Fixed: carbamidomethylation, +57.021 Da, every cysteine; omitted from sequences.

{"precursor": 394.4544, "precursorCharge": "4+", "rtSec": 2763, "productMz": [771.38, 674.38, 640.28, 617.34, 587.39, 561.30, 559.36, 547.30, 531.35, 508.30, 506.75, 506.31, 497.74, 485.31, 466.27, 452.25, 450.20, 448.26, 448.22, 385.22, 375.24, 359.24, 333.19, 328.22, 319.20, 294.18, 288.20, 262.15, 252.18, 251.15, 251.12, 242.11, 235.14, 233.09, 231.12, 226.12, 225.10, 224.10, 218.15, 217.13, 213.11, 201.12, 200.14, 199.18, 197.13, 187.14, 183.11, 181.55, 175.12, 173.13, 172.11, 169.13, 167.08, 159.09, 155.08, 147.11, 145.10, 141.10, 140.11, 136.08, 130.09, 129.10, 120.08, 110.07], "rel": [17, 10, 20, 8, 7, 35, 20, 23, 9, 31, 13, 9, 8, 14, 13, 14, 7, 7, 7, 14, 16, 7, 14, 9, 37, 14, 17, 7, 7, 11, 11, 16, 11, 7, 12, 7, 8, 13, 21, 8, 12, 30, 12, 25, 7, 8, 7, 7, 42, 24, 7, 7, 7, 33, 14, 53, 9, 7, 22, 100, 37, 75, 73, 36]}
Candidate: YNDKHIPGSPFTAK - 90%
Modifications: none | Chemical formula: C72H107N19O21 | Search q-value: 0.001 | Protein: Filamin-B (FLNB, O75369) | Species: Homo sapiens
Matched peaks:
imm. Y	136.08
y_1-H2O+	129.10
imm. F	120.08
y_1+	147.11
y_1-NH3+	130.09
y_3+	319.20
imm. H	110.07
y_2-NH3+	201.12
y_2+	218.15
b_5-H2O+	640.28
b_6+	771.38
int. PGS	242.11
b_9++	506.75
y_4+	466.27
int. PGS-H2O	224.10
y_2-H2O+	200.14
b_9-H2O++	497.74
y_4-H2O+	448.26

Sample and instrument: Species listed for the study: Escherichia coli and Homo sapiens. Recorded for this sample: strain: A549; material: cells; treatment: no fixation; dose: 1 mM labeling reagent; time: 30 min labeling; medium: Ham's F-12K with 10% FBS. The digesting enzyme was trypsin. Instrument and fragmentation method: Orbitrap Eclipse, HCD.